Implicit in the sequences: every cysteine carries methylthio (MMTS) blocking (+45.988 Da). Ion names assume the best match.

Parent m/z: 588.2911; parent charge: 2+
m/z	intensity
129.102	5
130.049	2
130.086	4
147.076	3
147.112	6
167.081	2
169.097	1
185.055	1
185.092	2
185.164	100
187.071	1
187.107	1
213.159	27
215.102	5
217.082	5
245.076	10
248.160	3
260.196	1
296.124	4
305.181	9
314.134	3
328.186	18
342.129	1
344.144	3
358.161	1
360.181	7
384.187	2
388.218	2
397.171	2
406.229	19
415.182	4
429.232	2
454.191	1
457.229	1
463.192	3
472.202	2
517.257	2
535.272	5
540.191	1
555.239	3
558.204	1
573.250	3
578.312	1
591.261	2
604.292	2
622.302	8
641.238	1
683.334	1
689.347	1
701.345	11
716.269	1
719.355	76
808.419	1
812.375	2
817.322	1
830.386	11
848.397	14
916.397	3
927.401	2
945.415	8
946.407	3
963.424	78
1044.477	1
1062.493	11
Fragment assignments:
ion	m/z
y1 +K	147.112
y2 +T	248.160
y3 +G	305.181
y4 +T	406.229
y5 +E	535.272
y6 +S	622.302
y7 +P	719.355
y7++	360.181
y8 +E	848.397
y9 +D	963.424
y10 +V	1062.493
b2 +LV	213.159
b3 +D	328.186
b4 +E	457.229
y1-H2O	129.102
y1-NH3	130.086
y4-H2O	388.218
y5-H2O	517.257
y6-H2O	604.292
y7-H2O	701.345
y8-H2O	830.386
y9-H2O	945.415
y10-H2O	1044.477
a2	185.164
a4	429.232
int(PS-H2O)	167.081
int(PS)	185.092
int(VD-CO)	187.107
int(VD)	215.102
int(SE)	217.082
int(DE)	245.076
int(EPS-H2O)	296.124
int(EPS)	314.134
int(DEP)	342.129
int(VDE)	344.144
int(PSET)	415.182
int(PSETG)	472.202
int(PSETGT)	573.250
Leading candidate: LVDEPSETGTK
ID confidence: high, 99%
Mods: none; Formula: C49H82N12O21; Mass error: -3.5 ppm; Cleavages seen: 10 of 10; Neutral mass: 1174.568 Da

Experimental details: The biological source of the sample is Marchantia polymorpha. Proteins were cut into peptides with trypsin. MS/MS on Orbitrap Exploris 480, fragmentation by HCD.